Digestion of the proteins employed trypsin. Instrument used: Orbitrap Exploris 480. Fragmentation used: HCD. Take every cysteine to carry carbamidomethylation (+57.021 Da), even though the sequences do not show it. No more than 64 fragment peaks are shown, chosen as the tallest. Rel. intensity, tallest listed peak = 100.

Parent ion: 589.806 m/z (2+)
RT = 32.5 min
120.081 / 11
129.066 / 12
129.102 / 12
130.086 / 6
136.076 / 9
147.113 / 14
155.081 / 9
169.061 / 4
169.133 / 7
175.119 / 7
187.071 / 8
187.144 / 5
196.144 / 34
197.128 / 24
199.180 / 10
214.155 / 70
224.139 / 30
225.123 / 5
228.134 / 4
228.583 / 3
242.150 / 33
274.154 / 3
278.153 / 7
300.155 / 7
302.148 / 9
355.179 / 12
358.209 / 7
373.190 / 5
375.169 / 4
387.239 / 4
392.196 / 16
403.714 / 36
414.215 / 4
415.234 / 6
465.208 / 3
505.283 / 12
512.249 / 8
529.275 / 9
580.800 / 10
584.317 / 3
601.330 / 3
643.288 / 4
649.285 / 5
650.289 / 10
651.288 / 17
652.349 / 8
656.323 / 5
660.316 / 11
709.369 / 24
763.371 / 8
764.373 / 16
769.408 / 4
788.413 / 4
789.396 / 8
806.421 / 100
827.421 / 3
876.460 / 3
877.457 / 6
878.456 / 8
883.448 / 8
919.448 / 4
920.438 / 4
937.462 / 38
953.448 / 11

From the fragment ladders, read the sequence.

Precursor record: m/z 589.806 | charge 2+ | neutral mass 1177.597 Da.

y ions, from the C-terminus, starting at water plus a proton (19.018):
y1 147.113: +128.095 = K
y2 278.153: +131.040 = M
y3 392.196: +114.043 = N
y4 505.283: +113.087 = L/I
y5 652.349: +147.066 = F
y6 709.369: +57.020 = G
y7 806.421: +97.052 = P
y8 937.462: +131.041 = M
Delta mass, final y ion to intact peptide (MH+): 241.14 = a gap that fits L/I + Q (order open)

b series, read from the N-terminus, beginning at a proton (1.007):
b2 242.150: +241.143 = a gap that fits L/I + Q (order open)
b3 373.190: +131.040 = M

What the steps support is [gap 241.143]MPGFLNMK; they leave the rest open. Mass does not tell L from I, so L stands for either.

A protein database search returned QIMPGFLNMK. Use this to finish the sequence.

241.143 Da is QI, whose residues add up to 241.143.
The whole peptide comes to 1177.599 Da, against 1177.597 measured.

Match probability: 99%
Peaks accounted for: Imm-F = 120.081 | y1-H2O+ = 129.102 | y1-NH3+ = 130.086 | y1+ = 147.113 | internal-PG = 155.081 | a2+ = 214.155 | b2-H2O+ = 224.139 | b2-NH3+ = 225.123 | internal-LN = 228.134 | b2+ = 242.150 | y2+ = 278.153 | internal-PGF = 302.148 | b3-H2O+ = 355.179 | b3+ = 373.190 | y3-NH3+ = 375.169 | y3+ = 392.196 | y7++ = 403.714 | internal-PGFL = 415.234 | y4+ = 505.283 | internal-PGFLN = 529.275 | p-H2O++ = 580.800 | y5+ = 652.349 | b6-H2O+ = 656.323 | internal-PGFLNM = 660.316 | y6+ = 709.369 | b7-H2O+ = 769.408 | y7-NH3+ = 789.396 | y7+ = 806.421 | b8-H2O+ = 883.448 | y8-NH3+ = 920.438 | y8+ = 937.462